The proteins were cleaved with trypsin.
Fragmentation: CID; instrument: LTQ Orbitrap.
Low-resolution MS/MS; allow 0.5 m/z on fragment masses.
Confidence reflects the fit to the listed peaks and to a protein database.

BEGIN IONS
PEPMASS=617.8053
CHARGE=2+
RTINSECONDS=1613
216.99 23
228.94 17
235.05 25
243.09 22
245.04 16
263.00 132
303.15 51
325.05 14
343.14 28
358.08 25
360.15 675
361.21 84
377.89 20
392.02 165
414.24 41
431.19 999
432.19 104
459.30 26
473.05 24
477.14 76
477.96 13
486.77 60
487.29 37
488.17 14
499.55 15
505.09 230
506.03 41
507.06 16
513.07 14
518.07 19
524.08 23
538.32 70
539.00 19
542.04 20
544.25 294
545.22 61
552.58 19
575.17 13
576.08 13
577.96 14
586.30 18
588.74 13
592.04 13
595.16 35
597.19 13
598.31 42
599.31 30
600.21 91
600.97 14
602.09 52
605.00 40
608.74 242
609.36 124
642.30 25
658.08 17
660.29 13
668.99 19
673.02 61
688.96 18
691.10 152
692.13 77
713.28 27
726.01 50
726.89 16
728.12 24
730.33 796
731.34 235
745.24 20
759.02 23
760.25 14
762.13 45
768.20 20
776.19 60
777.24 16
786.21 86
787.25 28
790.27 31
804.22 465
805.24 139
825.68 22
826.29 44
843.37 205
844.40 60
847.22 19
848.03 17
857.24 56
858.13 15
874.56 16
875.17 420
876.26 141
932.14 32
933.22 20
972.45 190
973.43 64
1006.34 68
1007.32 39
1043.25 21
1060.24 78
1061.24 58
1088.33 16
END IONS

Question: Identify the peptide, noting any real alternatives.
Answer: {"FDEIDAIAGQR": "very strong, 99%"}

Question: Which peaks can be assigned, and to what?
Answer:
303.15  y2
360.15  y3
431.19  y4
544.25  y5
730.33  y7
843.37  y8
972.45  y9
486.77  y9²⁺
263.00  b2
392.02  b3
505.09  b4
691.10  b6
804.22  b7
875.17  b8
343.14  y3-NH3
598.31  y6-NH3
713.28  y7-NH3
826.29  y8-NH3
602.09  b5-H2O
786.21  b7-H2O
857.24  b8-H2O
235.05  a2
477.14  a4
608.74  parent-H2O²⁺
361.21  y3 M+1
432.19  y4 M+1
506.03  b4 M+1
545.22  y5 M+1
692.13  b6 M+1
731.34  y7 M+1
787.25  b7-H2O M+1
805.24  b7 M+1
844.40  y8 M+1
858.13  b8-H2O M+1
876.26  b8 M+1
973.43  y9 M+1

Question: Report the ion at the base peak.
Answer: The annotation at m/z 431.19 is y4, which stands for the last 4 residues (AGQR), charge 1+.

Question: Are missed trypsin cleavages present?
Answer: No missed sites.

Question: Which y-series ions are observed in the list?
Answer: y2, y3, y4, y5, y7, y8 and y9.